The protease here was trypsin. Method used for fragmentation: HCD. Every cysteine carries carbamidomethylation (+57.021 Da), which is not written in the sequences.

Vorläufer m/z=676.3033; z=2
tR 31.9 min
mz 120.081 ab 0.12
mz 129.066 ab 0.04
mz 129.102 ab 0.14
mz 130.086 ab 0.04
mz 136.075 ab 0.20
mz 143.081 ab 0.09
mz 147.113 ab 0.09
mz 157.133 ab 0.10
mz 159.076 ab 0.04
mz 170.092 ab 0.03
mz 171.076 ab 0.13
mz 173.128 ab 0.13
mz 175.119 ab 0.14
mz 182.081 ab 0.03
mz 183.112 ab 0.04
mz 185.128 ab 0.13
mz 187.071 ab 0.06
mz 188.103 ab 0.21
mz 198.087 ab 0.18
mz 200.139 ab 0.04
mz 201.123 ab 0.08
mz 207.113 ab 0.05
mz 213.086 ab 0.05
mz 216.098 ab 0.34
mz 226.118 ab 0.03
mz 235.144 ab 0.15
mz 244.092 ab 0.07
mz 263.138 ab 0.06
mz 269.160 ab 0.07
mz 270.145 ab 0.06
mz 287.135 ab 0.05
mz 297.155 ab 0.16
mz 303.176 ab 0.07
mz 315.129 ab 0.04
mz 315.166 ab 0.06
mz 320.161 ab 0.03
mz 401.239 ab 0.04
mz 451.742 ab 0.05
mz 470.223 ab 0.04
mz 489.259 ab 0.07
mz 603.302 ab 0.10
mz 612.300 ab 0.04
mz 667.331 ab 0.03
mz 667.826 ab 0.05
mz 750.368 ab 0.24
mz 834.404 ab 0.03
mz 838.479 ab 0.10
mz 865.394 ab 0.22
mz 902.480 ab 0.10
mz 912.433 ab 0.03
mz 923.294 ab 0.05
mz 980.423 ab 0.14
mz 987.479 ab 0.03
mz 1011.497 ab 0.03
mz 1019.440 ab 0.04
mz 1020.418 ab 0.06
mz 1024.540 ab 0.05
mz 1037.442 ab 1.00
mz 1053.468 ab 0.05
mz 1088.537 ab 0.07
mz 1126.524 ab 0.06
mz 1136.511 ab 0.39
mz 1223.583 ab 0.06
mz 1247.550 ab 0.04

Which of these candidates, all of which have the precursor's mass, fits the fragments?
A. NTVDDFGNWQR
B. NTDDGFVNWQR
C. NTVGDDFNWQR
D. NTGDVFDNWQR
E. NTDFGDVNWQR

C, namely NTVGDDFNWQR. Match counts for b and y ions: 8 for A, 6 for B, 11 for C, 7 for D and 6 for E.

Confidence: near certain
Ions assigned: 175.119 [y1]; 303.176 [y2]; 489.259 [y3]; 603.302 [y4]; 750.368 [y5]; 865.394 [y6]; 980.423 [y7]; 1037.442 [y8]; 1136.511 [y9]; 216.098 [b2]; 315.166 [b3]; 1019.440 [y8-H2O]; 1020.418 [y8-NH3]; 198.087 [b2-H2O]; 297.155 [b3-H2O]; 188.103 [a2]; 173.128 [internal-TV-CO]; 183.112 [internal-TV-H2O]; 201.123 [internal-TV]; 120.081 [F immonium]